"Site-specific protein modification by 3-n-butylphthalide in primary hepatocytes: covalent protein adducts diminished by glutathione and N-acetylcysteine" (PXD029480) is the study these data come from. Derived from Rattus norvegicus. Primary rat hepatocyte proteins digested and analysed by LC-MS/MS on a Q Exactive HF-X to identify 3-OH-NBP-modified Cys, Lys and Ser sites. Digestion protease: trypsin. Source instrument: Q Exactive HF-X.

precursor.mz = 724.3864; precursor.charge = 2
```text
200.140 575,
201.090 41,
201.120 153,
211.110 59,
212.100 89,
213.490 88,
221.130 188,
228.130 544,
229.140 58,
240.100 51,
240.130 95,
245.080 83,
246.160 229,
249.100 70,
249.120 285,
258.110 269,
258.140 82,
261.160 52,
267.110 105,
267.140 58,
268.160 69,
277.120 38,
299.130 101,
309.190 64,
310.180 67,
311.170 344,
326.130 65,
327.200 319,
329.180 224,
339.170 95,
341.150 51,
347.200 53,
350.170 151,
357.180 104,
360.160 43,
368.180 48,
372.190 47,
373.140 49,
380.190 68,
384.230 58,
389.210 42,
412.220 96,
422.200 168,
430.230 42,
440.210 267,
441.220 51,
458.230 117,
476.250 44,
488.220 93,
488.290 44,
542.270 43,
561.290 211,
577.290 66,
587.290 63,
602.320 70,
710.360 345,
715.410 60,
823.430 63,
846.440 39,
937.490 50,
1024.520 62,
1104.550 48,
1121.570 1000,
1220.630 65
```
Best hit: NLVPSNLPHEATR - 0.99
PTMs: none | Elemental formula: C62H102N20O20 | Calculated mass: 1446.7579 Da | Matched intensity: 47% | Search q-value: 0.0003 | Source protein: Cytochrome P450 2E1 (Cyp2e1, P05182) | Measured neutral mass: 1446.758 Da | Peptide ends: one end was not made by the enzyme
Peak labels:
ion	m/z
a2	200.140
b2-NH3	211.110
b2	228.130
int(HE)	267.110
b3-H2O	309.190
b3-NH3	310.180
b3	327.200
y3	347.200
y7²⁺	412.220
y4-H2O	458.230
y4	476.250
y10²⁺	561.290
y11-NH3²⁺	602.320
y6	710.360
y7	823.430
y8	937.490
y9	1024.520
y10-NH3	1104.550
y10	1121.570
y11	1220.630